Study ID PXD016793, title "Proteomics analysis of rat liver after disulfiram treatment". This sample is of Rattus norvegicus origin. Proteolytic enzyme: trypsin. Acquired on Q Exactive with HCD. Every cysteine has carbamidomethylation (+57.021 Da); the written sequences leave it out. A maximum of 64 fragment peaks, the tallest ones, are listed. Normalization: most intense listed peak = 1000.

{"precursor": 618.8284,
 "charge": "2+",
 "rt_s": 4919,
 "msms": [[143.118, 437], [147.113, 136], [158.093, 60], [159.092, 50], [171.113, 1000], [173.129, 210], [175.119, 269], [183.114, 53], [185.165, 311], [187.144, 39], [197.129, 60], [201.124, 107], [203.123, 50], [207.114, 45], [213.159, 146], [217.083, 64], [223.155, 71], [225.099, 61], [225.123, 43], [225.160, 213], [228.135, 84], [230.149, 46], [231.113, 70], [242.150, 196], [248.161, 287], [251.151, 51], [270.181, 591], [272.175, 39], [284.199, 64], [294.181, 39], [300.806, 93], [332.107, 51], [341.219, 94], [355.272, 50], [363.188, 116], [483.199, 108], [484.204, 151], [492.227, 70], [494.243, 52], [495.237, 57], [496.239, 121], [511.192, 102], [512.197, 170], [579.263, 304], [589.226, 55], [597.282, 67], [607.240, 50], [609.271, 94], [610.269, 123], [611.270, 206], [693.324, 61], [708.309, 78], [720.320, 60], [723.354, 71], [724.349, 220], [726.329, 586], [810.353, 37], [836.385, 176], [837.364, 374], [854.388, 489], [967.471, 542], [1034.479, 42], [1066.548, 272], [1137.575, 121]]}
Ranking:
* VAVIQFSEDTK	firm
Modified residues: none | Elemental formula: C55H89N13O19 | Calculated monoisotopic mass: 1235.6398 Da | Precursor error: +2.0 ppm | Matched intensity: 64% | Bond coverage: 10 of 10 | Observed mass: 1235.642 Da | Residues the ladder does not order: none
Ions assigned:
171.113: b2
270.181: b3
726.329: y6
967.471: y8
854.388: y7
143.118: a2
837.364: y7-NH3
185.165: internal VI-CO
579.263: y5
248.161: y2
1066.548: y9
242.150: internal IQ
836.385: y7-H2O
213.159: internal VI
147.113: y1
1137.575: y10
363.188: y3
341.219: internal VIQ
492.227: y4
217.083: internal SE
284.199: internal AVI
332.107: internal SED
230.149: y2-H2O